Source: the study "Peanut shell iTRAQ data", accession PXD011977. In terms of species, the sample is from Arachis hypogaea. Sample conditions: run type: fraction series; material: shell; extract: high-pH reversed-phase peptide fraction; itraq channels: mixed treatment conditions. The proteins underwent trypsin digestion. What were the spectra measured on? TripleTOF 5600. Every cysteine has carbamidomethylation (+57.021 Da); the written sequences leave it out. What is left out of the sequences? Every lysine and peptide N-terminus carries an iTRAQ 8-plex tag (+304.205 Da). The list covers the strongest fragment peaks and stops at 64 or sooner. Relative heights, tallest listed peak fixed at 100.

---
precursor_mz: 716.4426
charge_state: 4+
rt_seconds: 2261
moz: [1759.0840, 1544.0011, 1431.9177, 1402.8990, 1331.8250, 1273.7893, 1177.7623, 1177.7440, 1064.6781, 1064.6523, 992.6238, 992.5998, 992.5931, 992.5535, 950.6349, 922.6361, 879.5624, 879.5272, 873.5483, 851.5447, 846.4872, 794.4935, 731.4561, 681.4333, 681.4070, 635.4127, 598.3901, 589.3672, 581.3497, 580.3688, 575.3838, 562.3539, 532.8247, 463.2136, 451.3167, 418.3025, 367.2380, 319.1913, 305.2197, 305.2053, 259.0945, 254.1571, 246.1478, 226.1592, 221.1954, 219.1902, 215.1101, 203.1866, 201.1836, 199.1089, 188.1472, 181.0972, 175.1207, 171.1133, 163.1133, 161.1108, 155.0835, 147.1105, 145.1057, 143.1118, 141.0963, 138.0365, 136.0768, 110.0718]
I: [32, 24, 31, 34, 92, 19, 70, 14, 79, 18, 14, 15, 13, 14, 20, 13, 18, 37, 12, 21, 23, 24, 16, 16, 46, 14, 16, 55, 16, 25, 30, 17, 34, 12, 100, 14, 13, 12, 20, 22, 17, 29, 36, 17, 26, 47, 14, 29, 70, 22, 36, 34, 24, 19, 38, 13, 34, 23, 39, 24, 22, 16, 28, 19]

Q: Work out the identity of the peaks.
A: 451.3167 is y(1) +K; 226.1592 is y(1) 2+; 580.3688 is y(2) +E; 681.4070 is y(3) +T; 794.4935 is y(4) +L; 992.5931 is y(6) +PT; 851.5447 is b(2) +KN; 950.6349 is b(3) +V; 1064.6781 is b(4) +N; 1177.7440 is b(5) +L; 1331.8250 is b(7) +PG; 1544.0011 is b(9) +VI; 879.5272 is b(11) 2+ +VD; 562.3539 is y(2)-H2O; 922.6361 is a(3)

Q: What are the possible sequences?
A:
* KNVNLPGVIVDLPTLTEK, probability 0.99

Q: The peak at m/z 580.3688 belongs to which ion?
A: Peak m/z 580.3688 -> y(2): the last 2 residues (EK), charge 1+.